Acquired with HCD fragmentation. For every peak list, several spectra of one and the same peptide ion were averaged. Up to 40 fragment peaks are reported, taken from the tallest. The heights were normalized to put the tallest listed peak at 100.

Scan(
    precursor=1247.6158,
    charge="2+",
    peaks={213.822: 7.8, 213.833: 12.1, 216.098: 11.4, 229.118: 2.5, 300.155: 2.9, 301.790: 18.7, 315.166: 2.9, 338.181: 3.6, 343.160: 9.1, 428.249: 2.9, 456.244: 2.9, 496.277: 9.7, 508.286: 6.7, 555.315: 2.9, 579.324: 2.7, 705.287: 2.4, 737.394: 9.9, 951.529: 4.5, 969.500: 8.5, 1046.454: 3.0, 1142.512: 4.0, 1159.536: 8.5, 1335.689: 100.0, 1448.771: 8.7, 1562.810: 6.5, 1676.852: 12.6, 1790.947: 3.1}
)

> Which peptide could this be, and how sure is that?
TNVSDGMLNNIPASETISAAGIYR (very strong)

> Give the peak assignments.
b2+ at 216.098, b3+ at 315.166, y2+ at 338.181, y4+ at 508.286, y5+ at 579.324, b7+ at 705.287, y7+ at 737.394, y9+ at 951.529, b10+ at 1046.454, b11-NH3+ at 1142.512, b11+ at 1159.536, y13+ at 1335.689, y14+ at 1448.771, y15+ at 1562.810, y16+ at 1676.852

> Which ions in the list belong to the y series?
y2, y4, y5, y7, y9, y13, y14, y15 and y16.

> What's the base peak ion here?
m/z 1335.689: y13+, the last 13 residues (PASETISAAGIYR), charge 1+.

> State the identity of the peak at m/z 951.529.
The ion y9+ accounts for m/z 951.529: the last 9 residues (TISAAGIYR), charge 1+.